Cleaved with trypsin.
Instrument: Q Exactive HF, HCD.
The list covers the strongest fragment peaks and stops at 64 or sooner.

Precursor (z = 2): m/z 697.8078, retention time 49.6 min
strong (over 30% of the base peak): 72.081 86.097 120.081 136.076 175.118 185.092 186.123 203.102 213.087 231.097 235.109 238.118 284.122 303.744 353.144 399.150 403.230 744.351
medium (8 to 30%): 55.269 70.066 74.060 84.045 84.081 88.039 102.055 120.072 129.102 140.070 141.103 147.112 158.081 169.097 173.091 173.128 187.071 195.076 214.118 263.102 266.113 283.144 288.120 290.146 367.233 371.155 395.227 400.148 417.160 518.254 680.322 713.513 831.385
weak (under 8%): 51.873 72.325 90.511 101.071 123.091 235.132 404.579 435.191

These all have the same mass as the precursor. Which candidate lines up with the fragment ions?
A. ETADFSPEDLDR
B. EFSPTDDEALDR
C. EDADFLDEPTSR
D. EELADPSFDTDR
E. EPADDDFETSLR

(A)
Looking at matched b and y ions, we get 8 for A, 3 for B, 1 for C, 2 for D and 1 for E.

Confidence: high, 99%
Peak assignments: 120.081 is imm. F | 399.150 is b4-H2O | 213.087 is b2-H2O | 744.351 is y6 | 175.118 is y1 | 203.102 is a2 | 231.097 is b2 | 86.097 is imm. L/I | 185.092 is int(SP) | 403.230 is y3 | 284.122 is b3-H2O | 235.109 is int(FS) | 70.066 is imm. P | 831.385 is y7 | 288.120 is int(TAD) | 187.071 is int(AD) | 518.254 is y4 | 88.039 is imm. D | 102.055 is a1 | 84.045 is imm. E-H2O | 263.102 is int(DF) | 173.091 is int(TA) | 417.160 is b4 | 74.060 is imm. T | 290.146 is y2